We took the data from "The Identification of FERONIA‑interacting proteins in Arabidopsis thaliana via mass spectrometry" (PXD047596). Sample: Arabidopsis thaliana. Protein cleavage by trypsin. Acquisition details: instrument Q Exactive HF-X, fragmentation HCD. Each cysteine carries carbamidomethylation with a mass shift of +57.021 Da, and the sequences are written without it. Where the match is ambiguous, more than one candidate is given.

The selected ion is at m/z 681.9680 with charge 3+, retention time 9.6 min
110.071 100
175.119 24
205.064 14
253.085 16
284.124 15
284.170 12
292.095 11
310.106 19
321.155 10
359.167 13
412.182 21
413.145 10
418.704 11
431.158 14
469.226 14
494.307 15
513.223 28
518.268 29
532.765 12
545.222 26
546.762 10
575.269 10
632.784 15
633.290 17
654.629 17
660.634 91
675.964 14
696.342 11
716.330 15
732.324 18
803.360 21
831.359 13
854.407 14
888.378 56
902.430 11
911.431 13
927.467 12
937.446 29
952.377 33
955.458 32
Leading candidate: SRDHTVSATHGDM[Oxidation]DQNTR (confidence 99%)
Modified residues: oxidation on M13
Elemental formula: C78H126N30O33S
Matched intensity: 71%
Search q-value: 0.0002
Order not shown by the fragments: S1-D3, H4-V6, S7-A8, Q15-T17
Fragment matches:
- imm. H, 110.071
- p-CH4SO^3, 660.634
- y8-CH4SO, 888.378
- y8, 952.377
- b9, 955.458
- b9-H2O, 937.446
- y4, 518.268
- y9-CH4SO^2, 513.223
- y9^2, 545.222
- y1, 175.119
- y5, 633.290
- y6-CH4SO, 716.330
- b12^2, 632.784
- b8, 854.407
- b9-H2O^2, 469.226
- p-H2O^3, 675.964
- b3, 359.167
- y7-CH4SO, 831.359
- a9, 927.467
- b8-H2O^2, 418.704
- b6, 696.342
- b11^2, 575.269
- b10^2, 546.762